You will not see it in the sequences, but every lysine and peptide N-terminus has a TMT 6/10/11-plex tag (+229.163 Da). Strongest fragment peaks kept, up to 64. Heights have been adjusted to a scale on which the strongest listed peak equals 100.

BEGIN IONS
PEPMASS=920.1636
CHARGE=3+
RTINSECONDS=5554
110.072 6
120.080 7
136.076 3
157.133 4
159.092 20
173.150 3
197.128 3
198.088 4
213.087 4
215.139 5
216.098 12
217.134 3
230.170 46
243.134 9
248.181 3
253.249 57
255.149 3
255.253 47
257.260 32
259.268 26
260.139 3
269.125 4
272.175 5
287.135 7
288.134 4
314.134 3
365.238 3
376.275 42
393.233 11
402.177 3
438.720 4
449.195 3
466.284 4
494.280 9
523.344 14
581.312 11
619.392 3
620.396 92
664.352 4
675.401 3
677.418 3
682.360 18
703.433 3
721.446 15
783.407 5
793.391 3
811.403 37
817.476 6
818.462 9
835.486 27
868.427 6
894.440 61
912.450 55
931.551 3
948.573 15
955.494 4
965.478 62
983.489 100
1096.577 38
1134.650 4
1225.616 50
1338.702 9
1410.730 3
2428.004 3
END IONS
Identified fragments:
* 376.275 = y1
* 523.344 = y2
* 620.396 = y3
* 721.446 = y4
* 835.486 = y5
* 948.573 = y6
* 1134.650 = y7
* 393.233 = b1
* 494.280 = b2
* 581.312 = b3
* 682.360 = b4
* 811.403 = b5
* 912.450 = b6
* 983.489 = b7
* 1096.577 = b8
* 1225.616 = b9
* 1338.702 = b10
* 703.433 = y4-H2O
* 817.476 = y5-H2O
* 818.462 = y5-NH3
* 931.551 = y6-NH3
* 664.352 = b4-H2O
* 793.391 = b5-H2O
* 894.440 = b6-H2O
* 965.478 = b7-H2O
* 365.238 = a1
* 466.284 = a2
* 783.407 = a5
* 955.494 = a7
* 198.088 = int. NT-H2O
* 215.139 = int. IE-CO
* 216.098 = int. NT
* 243.134 = int. IE
* 260.139 = int. TW-CO
* 269.125 = int. ANT-H2O
* 287.135 = int. ANT
* 288.134 = int. TW
* 402.177 = int. NTW
* 120.080 = imm. F
* 136.076 = imm. Y
* 159.092 = imm. W
* 230.170 = cleaved tag
Suggested sequence: YTSTETAIEIANTWLNTPFK (prob. 99%)
PTMs: only the fixed ones | Molecular formula: C121[13C]8H198N26[15N]2O38 | Theoretical neutral mass: 2757.4631 Da | Bonds covered: 17 of 19 | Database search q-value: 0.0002 | Source protein: Cupin type-2 domain-containing protein (KIW84_030381, A0A9D4XPH6) | Precursor neutral mass: 2757.469 Da

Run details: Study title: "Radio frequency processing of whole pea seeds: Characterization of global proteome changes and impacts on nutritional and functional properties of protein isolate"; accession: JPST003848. Organism(s): Lathyrus oleraceus subsp. oleraceus. Recorded for this sample: material: seed protein isolate. The peptides come from proteins digested with trypsin. Tandem mass spectra were obtained on Q Exactive.